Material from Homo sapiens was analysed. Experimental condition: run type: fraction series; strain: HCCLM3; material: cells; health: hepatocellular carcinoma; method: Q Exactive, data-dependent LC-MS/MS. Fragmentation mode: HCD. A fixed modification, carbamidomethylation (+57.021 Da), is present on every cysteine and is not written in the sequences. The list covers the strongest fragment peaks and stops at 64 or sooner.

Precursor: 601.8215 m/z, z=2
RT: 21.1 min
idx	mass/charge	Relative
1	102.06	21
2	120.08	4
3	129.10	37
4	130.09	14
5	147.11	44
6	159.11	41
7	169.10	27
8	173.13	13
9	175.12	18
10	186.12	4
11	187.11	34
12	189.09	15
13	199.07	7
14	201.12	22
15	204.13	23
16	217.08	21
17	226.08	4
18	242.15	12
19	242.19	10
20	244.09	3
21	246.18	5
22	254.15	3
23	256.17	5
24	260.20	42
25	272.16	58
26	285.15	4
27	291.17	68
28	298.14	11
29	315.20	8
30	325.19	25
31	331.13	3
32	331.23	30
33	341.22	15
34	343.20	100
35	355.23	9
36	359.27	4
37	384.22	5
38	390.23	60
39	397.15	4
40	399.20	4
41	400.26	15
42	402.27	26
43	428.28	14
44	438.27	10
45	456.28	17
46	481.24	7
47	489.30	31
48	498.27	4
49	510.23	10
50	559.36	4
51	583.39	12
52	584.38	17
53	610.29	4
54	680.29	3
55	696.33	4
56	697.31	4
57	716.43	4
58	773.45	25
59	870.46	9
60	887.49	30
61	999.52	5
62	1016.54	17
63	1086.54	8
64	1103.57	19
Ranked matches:
  VSENGNLVVSGK [99%]
Mods: none
Error: -1.5 ppm
Intensity explained: 64%
Bond coverage: 10 of 11
Organism: Homo sapiens
Observed mass: 1201.628 Da
Residues whose order the peaks leave open: N6-L7
What each peak is: y1 (147.11), y2 (204.13), y3 (291.17), y4 (390.23), y5 (489.30), y7 (716.43), y8 (773.45), y9 (887.49), y10 (1016.54), y11 (1103.57), b2 (187.11), b10 (999.52), y1-H2O (129.10), y1-NH3 (130.09), y2-H2O (186.12), y6-H2O (584.38), y9-NH3 (870.46), y11-NH3 (1086.54), b2-H2O (169.10), b3-H2O (298.14), b7-H2O (696.33), b7-NH3 (697.31), a2 (159.11), int(SE-CO) (189.09), int(SE-H2O) (199.07), int(SE) (217.08), int(EN-H2O) (226.08), int(EN) (244.09), int(GNL) (285.15), int(SEN) (331.13), int(VVSG) (343.20), int(GNLV) (384.22), int(NGNL) (399.20), immonium E (102.06)